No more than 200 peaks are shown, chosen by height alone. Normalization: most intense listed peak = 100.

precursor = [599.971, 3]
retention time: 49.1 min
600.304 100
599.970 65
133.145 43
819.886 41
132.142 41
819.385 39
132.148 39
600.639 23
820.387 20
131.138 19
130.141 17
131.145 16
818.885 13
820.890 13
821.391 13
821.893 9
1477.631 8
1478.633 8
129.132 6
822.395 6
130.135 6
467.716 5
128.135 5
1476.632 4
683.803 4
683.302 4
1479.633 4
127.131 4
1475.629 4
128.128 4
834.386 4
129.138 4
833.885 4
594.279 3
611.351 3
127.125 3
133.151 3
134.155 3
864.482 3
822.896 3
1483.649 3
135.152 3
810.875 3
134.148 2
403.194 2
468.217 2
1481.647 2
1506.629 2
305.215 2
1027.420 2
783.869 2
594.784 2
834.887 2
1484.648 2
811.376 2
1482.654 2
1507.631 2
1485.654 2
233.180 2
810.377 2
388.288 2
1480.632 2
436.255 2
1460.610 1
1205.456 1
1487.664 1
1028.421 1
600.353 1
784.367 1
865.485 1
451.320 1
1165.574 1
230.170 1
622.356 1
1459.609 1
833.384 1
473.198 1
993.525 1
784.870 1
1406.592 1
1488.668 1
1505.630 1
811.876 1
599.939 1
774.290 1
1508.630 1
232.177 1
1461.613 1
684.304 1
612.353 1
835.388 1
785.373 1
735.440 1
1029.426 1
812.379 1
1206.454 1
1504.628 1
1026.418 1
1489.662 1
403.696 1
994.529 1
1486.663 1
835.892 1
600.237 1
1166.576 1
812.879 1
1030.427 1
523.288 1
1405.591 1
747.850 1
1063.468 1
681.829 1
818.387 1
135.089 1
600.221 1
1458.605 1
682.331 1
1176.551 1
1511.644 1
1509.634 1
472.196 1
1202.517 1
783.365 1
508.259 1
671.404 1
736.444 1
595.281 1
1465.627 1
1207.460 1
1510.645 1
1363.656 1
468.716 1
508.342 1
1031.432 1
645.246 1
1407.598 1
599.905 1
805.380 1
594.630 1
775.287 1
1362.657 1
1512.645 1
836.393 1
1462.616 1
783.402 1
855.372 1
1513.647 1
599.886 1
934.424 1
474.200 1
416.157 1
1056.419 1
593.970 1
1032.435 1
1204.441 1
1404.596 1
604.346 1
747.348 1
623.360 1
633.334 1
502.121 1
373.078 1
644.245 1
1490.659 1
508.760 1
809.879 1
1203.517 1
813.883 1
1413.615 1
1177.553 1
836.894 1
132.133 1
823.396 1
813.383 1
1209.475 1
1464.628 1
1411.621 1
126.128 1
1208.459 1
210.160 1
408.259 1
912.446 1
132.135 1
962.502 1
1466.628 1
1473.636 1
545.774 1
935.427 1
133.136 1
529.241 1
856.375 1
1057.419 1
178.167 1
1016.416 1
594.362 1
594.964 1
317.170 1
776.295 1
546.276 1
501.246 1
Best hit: (tmtpro)-MSVIEEGDC(cam)K(tmtpro) plus a sodium ion in place of a proton (+21.982 Da), site not determined
Match probability: 90%
Runners-up: none found
Peak identities: 451.32 = y1, 611.35 = y2, 805.38 = y4, 403.19 = y4++, 934.42 = y5, 467.72 = y5++, 1063.47 = y6, 1176.55 = y7, 1362.66 = y9, 681.83 = y9++, 436.26 = b1, 523.29 = b2, 622.36 = b3, 735.44 = b4, 864.48 = b5, 993.53 = b6, 604.35 = b3-H2O, 408.26 = a1, 594.36 = a3, 593.97 = prec-H2O+++, 599.97 = prec+++, 305.22 = cleaved tag, 126.13 = tag reporter, 127.13 = tag reporter, 127.13 = tag reporter, 128.13 = tag reporter, 128.14 = tag reporter, 129.13 = tag reporter, 129.14 = tag reporter, 130.14 = tag reporter, 130.14 = tag reporter, 131.14 = tag reporter, 131.15 = tag reporter, 132.14 = tag reporter, 132.14 = tag reporter, 132.15 = tag reporter, 133.14 = tag reporter, 133.15 = tag reporter, 133.15 = tag reporter, 134.15 = tag reporter, 134.16 = tag reporter, 135.15 = tag reporter, 403.70 = y4++ isotope, 468.22 = y5++ isotope, 468.72 = y5++ 2nd isotope, 600.30 = prec+++ isotope, 600.64 = prec+++ 2nd isotope, 612.35 = y2 isotope, 623.36 = b3 isotope, 682.33 = y9++ isotope, 736.44 = b4 isotope, 865.49 = b5 isotope, 935.43 = y5 isotope, 994.53 = b6 isotope, 1177.55 = y7 isotope, 1363.66 = y9 isotope

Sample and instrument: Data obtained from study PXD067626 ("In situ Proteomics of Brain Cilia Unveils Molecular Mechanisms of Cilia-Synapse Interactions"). Source organism: Mus musculus. Recorded for this sample: extract: streptavidin-enriched biotinylated proteins; fraction: fraction 4. Proteins were subjected to digestion with trypsin. Note that fragmentation was by HCD.